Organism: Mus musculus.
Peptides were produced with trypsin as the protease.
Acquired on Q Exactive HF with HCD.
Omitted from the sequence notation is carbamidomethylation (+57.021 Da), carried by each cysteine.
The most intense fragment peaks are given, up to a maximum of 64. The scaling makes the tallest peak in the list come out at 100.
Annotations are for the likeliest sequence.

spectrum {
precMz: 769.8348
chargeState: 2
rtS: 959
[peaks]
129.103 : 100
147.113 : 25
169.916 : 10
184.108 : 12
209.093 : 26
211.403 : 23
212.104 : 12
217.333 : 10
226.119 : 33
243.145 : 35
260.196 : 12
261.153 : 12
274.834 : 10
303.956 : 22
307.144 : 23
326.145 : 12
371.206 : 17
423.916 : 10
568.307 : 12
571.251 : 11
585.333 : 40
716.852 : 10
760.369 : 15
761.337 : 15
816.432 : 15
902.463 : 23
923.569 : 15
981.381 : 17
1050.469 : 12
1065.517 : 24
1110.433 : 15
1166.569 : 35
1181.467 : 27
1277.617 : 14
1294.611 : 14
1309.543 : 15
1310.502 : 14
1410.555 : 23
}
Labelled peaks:
mz,ion
147.113,y1
307.144,y2
571.251,y4
981.381,y7
1110.433,y8
1181.467,y9
1309.543,y10
1410.555,y11
129.103,y1-H2O
Shortlist:
1. KTQAESYCYTCK, 99%
Mods: only the fixed ones
Molecular formula: C64H99N17O23S2
Calculated mass: 1537.6541 Da
Share of listed intensity explained: 33%
Bonds covered: 8 of 11
From protein: Cardiomyopathy-associated protein 5 (Cmya5, Q70KF4)
Residues: 3176-3187
Precursor neutral mass: 1537.655 Da
Order not shown by the fragments: S6-C8, Y9-T10